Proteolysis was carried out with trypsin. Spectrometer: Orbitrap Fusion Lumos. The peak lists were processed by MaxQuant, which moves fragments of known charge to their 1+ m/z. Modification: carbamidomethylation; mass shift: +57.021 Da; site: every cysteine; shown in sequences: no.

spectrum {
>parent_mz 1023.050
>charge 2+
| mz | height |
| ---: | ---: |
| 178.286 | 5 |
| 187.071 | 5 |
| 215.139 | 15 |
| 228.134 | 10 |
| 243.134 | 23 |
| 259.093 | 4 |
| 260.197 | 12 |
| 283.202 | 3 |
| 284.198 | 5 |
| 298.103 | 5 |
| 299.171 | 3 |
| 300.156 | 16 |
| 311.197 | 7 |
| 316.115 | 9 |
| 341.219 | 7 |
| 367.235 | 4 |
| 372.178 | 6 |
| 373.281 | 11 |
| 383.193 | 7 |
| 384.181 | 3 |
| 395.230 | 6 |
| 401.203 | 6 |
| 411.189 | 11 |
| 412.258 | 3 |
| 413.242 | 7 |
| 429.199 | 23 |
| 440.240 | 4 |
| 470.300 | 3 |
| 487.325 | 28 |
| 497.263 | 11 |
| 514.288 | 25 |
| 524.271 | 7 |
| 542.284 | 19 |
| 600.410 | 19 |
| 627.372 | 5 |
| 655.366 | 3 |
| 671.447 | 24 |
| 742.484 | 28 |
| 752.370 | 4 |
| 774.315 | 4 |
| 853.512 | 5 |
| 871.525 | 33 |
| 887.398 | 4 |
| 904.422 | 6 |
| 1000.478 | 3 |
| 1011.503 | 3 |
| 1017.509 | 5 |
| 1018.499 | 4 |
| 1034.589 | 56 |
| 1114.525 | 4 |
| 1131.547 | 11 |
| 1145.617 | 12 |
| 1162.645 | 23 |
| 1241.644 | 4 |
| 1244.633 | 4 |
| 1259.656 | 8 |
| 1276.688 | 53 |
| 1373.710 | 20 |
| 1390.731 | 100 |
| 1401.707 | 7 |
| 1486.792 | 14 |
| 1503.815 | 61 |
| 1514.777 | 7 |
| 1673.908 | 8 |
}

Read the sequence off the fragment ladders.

The precursor ion (m/z 1023.050, charge 2+) has a neutral mass of 2044.085 Da.

y ladder, starting at 19.018 for water plus a proton, read from the C-terminus:
y2 260.197: +241.179 = a gap that could be K + L/I
y3 373.281: +113.084 = L/I
y4 487.325: +114.044 = N
y5 600.410: +113.085 = L/I
y6 671.447: +71.037 = A
y7 742.484: +71.037 = A
y8 871.525: +129.041 = E
y9 1034.589: +163.064 = Y
y10 1162.645: +128.056 = Q
y11 1276.688: +114.043 = N
y12 1390.731: +114.043 = N
y13 1503.815: +113.084 = L/I
y15 1673.908: +170.093 = a gap that could be A + V, or G + L/I
MH+ exceeds the last y ion by 371.18, corresponding to a gap, left open

The b-ion series, read from the N-terminus, with a start of 1.007 (one proton):
b2 243.134: +242.127 = a gap that could be E + L/I, or K + N
b3 372.178: +129.044 = E
b4 429.199: +57.021 = G
b5 542.284: +113.085 = L/I
b6 655.366: +113.082 = L/I
b? 1011.503: +356.137 = a gap, left open

These singly charged ions give only part of the sequence: [242.127]EGLLNNQYEAALNL[241.179]. L is written for L/I.

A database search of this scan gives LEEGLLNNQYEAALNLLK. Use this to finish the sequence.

242.127: LE, 242.127 by calculation
241.179: LK, 241.179 by calculation
Whole peptide: calculated 2044.084 Da, measured 2044.085.

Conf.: 99%
Marked peaks: int EG at 187.07; a2 at 215.14; int LN at 228.13; b2 at 243.13; int EE at 259.09; y2 at 260.20; int GLL at 284.20; int EEG-18 at 298.10; int ALN at 299.17; int EGL at 300.16; int EEG at 316.12; int LLN at 341.22; b3 at 372.18; y3 at 373.28; a4 at 401.20; b4-18 at 411.19; int ALNL at 412.26; int EGLL at 413.24; b4 at 429.20; y4-17 at 470.30; y4 at 487.33; a5 at 514.29; b5-18 at 524.27; b5 at 542.28; y5 at 600.41; a6 at 627.37; b6 at 655.37; y6 at 671.45; y7 at 742.48; y8-18 at 853.51; y8 at 871.53; b9 at 1011.50; y9 at 1034.59; y10-17 at 1145.62; y10 at 1162.65; y11-17 at 1259.66; y11 at 1276.69; y12-17 at 1373.71; y12 at 1390.73; y13-17 at 1486.79; y13 at 1503.82; y15 at 1673.91